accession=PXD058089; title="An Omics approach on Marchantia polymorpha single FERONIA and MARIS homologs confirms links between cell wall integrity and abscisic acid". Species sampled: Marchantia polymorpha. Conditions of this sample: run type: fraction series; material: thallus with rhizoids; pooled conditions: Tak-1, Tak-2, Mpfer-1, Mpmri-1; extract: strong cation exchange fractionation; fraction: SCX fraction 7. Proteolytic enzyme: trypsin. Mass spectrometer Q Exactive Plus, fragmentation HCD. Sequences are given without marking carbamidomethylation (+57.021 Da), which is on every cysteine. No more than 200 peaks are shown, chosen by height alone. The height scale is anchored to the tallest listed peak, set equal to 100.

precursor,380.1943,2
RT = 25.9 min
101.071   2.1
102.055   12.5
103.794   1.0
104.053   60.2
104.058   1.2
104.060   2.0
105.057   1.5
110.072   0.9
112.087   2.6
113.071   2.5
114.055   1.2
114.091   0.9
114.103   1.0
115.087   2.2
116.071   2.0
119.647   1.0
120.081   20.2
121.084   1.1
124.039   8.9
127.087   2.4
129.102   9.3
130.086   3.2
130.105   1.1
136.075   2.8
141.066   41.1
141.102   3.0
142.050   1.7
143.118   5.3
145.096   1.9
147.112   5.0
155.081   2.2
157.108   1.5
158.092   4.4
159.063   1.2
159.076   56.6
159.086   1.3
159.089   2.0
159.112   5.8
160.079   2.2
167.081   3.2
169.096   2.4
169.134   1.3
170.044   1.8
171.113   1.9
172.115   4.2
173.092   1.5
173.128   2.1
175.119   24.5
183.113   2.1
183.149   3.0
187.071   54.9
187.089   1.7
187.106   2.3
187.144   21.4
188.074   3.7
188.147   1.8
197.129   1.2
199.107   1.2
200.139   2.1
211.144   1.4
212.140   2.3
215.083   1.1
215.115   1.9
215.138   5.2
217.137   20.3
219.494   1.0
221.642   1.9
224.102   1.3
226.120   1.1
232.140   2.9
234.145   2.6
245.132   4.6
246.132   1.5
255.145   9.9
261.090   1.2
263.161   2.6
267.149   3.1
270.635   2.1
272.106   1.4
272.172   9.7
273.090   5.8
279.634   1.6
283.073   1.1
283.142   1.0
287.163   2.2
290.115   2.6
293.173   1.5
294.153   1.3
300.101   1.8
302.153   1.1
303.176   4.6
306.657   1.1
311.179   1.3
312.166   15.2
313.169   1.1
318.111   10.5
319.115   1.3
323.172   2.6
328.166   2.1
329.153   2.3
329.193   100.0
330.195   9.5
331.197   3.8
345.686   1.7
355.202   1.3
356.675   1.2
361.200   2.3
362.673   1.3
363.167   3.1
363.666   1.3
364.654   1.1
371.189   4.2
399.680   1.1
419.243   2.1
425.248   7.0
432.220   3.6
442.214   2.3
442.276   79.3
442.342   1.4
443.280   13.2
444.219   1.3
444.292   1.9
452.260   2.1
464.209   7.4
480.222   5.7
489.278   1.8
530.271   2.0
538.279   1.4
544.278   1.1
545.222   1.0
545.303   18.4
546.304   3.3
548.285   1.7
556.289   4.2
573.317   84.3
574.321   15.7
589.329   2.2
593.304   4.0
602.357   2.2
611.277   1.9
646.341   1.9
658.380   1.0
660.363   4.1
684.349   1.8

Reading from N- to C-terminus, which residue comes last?
The residue is arginine (R).

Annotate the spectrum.
175.119 = y1 +R | 272.172 = y2 +P | 329.193 = y3 +G | 442.276 = y4 +L | 221.642 = y4^2 | 573.317 = y5 +M | 287.163 = y5^2 | 187.071 = b2 +GE | 318.111 = b3 +M | 157.108 = y1-H2O | 158.092 = y1-NH3 | 255.145 = y2-NH3 | 312.166 = y3-NH3 | 425.248 = y4-NH3 | 556.289 = y5-NH3 | 684.349 = y6-H2O | 300.101 = b3-H2O | 159.076 = a2 | 290.115 = a3 | 371.189 = parent-H2O^2 | 127.087 = int GP-CO | 143.118 = int LG-CO | 155.081 = int GP | 171.113 = int LG | 217.137 = int ML-CO | 245.132 = int ML | 261.090 = int EM | 302.153 = int MLG | 102.055 = imm. E | 104.053 = imm. M | 112.087 = imm. R-NH3 | 105.057 = imm. M isotope | 246.132 = int ML isotope | 313.169 = y3-NH3 isotope | 319.115 = b3 isotope | 330.195 = y3 isotope | 331.197 = y3 2nd isotope | 443.280 = y4 isotope | 574.321 = y5 isotope

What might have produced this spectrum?
GEMLGPR [secure, 98%]

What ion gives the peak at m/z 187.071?
The peak at m/z 187.071 comes from b2, that is, the first 2 residues (GE), charge 1+.

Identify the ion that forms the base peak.
mz=329.193; ion=y3; description=the last 3 residues (GPR), charge 1+